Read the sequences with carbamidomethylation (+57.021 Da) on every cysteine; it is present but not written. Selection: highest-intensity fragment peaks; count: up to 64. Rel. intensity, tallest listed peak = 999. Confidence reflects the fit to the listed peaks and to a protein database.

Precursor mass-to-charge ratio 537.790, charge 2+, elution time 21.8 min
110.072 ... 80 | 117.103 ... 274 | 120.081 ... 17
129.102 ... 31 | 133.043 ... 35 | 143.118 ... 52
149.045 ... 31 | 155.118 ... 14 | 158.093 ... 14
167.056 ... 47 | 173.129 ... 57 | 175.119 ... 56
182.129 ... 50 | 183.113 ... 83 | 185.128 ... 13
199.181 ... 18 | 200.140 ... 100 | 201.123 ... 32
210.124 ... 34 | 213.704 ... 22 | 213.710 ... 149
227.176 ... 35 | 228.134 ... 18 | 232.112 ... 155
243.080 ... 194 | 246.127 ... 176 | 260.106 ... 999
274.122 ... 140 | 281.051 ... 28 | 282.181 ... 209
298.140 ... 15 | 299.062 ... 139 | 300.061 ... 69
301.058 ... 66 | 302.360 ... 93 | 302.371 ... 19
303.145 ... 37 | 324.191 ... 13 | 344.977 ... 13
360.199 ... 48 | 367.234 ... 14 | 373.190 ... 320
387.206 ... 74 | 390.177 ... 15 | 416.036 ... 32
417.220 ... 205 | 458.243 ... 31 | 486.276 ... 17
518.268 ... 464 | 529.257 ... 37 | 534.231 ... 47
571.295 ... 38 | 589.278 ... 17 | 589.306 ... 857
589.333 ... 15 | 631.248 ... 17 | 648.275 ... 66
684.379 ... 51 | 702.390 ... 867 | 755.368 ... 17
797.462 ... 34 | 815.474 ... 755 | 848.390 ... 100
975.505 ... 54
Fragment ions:
ion	m/z
y1 +R	175.12
y4 +GAG	360.20
y5 +G	417.22
y6 +T	518.27
y7 +A	589.31
y8 +L	702.39
y9 +I	815.47
y10 +C	975.51
b2 +VC	260.11
b3 +I	373.19
b4 +L	486.28
y1-NH3	158.09
y7-H2O	571.30
y8-H2O	684.38
y9-H2O	797.46
a2	232.11
int(LA)	185.13
int(IL-CO)	199.18
int(IL)	227.18
int(CI-CO)	246.13
int(CI)	274.12
int(CIL)	387.21
int(CILA)	458.24
Imm-C(cam)	133.04
Best candidate: VCILATGGAGR
Estimated probability: 99%
Mods: only the fixed ones | Cleavages seen: 8 of 10 | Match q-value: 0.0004 | Protein match: Succinate dehydrogenase flavoprotein subunit (sdhA, A0AAN5KTJ4) | Protein positions: 197-207 | Species: Legionella pneumophila | Precursor neutral mass: 1073.565 Da | Order taken from the database: G8-G10

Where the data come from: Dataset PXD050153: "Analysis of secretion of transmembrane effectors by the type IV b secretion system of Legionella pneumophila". Taxonomy: Legionella pneumophila. Peptides were generated by digestion with trypsin. Setup: Q Exactive, HCD.